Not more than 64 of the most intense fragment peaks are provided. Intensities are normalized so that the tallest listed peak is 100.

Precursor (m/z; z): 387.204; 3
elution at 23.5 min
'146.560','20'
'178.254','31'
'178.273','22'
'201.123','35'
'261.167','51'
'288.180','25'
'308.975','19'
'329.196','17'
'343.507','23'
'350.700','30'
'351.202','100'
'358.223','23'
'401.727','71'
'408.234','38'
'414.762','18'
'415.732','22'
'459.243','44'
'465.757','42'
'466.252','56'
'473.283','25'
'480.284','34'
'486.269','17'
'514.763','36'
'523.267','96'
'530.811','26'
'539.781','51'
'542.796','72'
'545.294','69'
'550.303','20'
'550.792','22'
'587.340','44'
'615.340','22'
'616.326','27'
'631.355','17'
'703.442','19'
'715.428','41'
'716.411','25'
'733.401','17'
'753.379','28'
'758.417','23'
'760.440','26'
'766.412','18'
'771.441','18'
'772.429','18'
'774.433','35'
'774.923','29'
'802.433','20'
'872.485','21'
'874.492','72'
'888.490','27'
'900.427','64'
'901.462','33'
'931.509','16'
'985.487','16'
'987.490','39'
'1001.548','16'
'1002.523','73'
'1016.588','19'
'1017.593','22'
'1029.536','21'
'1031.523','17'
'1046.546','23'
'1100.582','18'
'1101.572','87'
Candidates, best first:
  RSFHRTQDL: very high
Chemical formula: C49H78N18O15 | Cleavages seen: 8 of 8 | Protein match: Ribosome biogenesis protein BMS1 homolog (BMS1, Q14692) | Protein positions: 55-63 | Precursor neutral mass: 1158.590 Da | Order not fixed by the main ion series: none
Explained peaks: c2 261.167, c5++ 351.202, c6++ 401.727, c3 408.234, c7++ 465.757, b8++ 514.763, c8++ 523.267, c4 545.294, z5 616.326, z6 753.379, c6 802.433, y8-H2O 985.487, z8 987.490

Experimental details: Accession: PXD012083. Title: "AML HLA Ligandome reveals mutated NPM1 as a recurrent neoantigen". The sample derives from Homo sapiens. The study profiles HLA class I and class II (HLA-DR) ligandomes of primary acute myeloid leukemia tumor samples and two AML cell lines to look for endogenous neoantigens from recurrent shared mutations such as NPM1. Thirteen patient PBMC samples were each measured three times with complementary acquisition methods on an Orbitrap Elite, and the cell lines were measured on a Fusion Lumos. Sample details: clinical group: acute myeloid leukemia; extract: HLA-bound peptides (immunoprecipitation). No protease digestion was performed before the peptides were measured. MS/MS fragmentation: EThcD.